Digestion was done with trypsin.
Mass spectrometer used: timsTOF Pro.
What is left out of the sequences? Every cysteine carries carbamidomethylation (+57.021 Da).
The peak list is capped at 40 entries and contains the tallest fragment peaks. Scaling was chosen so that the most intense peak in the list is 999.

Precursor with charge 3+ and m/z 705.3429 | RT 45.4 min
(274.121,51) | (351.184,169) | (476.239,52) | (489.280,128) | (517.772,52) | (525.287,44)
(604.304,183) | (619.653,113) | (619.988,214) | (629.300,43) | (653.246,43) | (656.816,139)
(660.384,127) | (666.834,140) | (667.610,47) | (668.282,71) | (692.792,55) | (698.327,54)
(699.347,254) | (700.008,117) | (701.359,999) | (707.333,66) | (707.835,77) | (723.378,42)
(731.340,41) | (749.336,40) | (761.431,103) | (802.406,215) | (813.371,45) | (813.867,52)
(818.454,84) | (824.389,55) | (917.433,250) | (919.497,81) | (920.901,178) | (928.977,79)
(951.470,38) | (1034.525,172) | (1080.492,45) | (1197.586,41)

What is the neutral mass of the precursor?
2113.007 Da, the result of (m/z minus 1.00728) times 3.

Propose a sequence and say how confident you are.
#1 LPHVNVTGTDYDTPDGTGVR, 0.99

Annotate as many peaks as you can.
351.18 → y7 2+
489.28 → y5
517.77 → b10 2+
604.30 → y6
656.82 → b12 2+
660.38 → b6
668.28 → y13-H2O 2+
698.33 → b13-H2O 2+
699.35 → p-H2O 3+
701.36 → y7
707.33 → b13 2+
707.84 → b13 2+ iso1
761.43 → b7
802.41 → y8
813.37 → b15 2+
813.87 → b15 2+ iso1
818.45 → b8
917.43 → y9
919.50 → b9
1034.53 → b10
1080.49 → y10
1197.59 → b11

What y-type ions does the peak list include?
y5, y6, y7, y8, y9 and y10.

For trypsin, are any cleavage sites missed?
Count: 0.

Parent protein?
UDP-glucose 4-epimerase (IZO911_LOCUS9135, A0A814R5U6, Adineta steineri), residues 224 to 243; number of other genes with the same peptide: 4.

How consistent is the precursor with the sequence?
Against the calculated m/z of 705.3431, the error is -0.3 ppm.